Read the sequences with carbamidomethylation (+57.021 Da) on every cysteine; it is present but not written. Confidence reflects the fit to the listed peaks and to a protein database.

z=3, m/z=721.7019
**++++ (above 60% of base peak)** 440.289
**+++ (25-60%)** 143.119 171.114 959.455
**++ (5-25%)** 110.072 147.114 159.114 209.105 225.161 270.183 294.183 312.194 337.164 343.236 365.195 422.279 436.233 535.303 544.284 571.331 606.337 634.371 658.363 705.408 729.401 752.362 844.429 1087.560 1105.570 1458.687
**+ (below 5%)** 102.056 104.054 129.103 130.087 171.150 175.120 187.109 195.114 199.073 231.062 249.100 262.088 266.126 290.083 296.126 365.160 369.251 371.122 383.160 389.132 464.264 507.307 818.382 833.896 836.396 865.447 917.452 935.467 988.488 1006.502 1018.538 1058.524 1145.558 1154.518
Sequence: VAVVQHAPSESVDN[Deamidated]ASMPPVK
How sure: 99%
Modified residues: deamidation on N14 | Formula: C93H151N25O32S | Calculated mass: 2162.0678 Da | Precursor error: +7.4 ppm | Explained intensity: 80% | Backbone bonds with an ion: 16 of 20 | Protein match: Collagen alpha-3(VI) chain (COL6A3, P12111) | Position in protein: 2664-2684 | Protein's organism: Homo sapiens
Fragment ions: 102.056 = immonium E; 104.054 = immonium M; 110.072 = immonium H; 129.103 = y1-H2O; 130.087 = y1-NH3; 143.119 = a2; 147.114 = y1; 159.114 = internal-SV-CO; 171.114 = b2; 187.109 = internal-SV; 195.114 = internal-PP; 209.105 = internal-HA; 231.062 = internal-DN[Deamidated]; 266.126 = internal-QH; 270.183 = b3; 294.183 = internal-PPV; 337.164 = internal-QHA; 343.236 = y3; 365.195 = internal-VQH; 369.251 = b4; 389.132 = internal-DN[Deamidated]AS; 422.279 = y4-H2O; 436.233 = internal-VQHA; 440.289 = y4; 464.264 = internal-VVQH; 544.284 = b11-H2O²⁺; 571.331 = y5; 634.371 = b6; 658.363 = y6; 705.408 = b7; 729.401 = y7; 833.896 = y16²⁺; 844.429 = y8; 959.455 = y9; 988.488 = y19-NH3²⁺; 1018.538 = b10; 1058.524 = y10; 1087.560 = b11-H2O; 1105.570 = b11; 1145.558 = y11; 1458.687 = y14

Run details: Material from Homo sapiens was analysed. Conditions of this sample: material: cell-derived extracellular matrix. Proteolysis: trypsin. Fragmentation | HCD.